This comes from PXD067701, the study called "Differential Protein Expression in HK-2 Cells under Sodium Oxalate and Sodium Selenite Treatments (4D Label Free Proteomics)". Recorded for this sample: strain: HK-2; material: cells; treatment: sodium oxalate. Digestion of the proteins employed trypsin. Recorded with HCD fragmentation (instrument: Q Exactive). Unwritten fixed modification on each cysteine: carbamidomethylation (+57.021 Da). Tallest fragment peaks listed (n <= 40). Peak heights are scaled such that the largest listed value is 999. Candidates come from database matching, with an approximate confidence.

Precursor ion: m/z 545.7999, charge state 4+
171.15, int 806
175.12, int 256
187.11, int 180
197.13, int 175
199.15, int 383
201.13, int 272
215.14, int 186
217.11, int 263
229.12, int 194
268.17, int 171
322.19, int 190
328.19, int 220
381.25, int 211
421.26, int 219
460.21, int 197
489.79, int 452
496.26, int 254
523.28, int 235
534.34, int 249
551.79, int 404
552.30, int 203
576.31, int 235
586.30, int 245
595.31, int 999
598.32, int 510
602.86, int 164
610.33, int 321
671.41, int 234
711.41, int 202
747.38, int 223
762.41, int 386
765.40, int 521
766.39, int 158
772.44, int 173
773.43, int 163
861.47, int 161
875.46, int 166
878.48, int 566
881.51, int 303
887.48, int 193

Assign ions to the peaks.
175.12 y1, 201.13 b2, 322.19 y2, 421.26 y3, 496.26 b5, 523.28 y9++, 534.34 y4, 551.79 y10++, 586.30 y11-H2O++, 595.31 y11++, 671.41 y5, 747.38 b8-H2O, 765.40 b8, 772.44 y6, 878.48 b9, 887.48 y7

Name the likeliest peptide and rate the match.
{"TVAHSPTALISGGTDTHLVFR": "99%"}

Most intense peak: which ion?
The peak at m/z 595.31 comes from y11++, that is, the last 11 residues (SGGTDTHLVFR), charge 2+.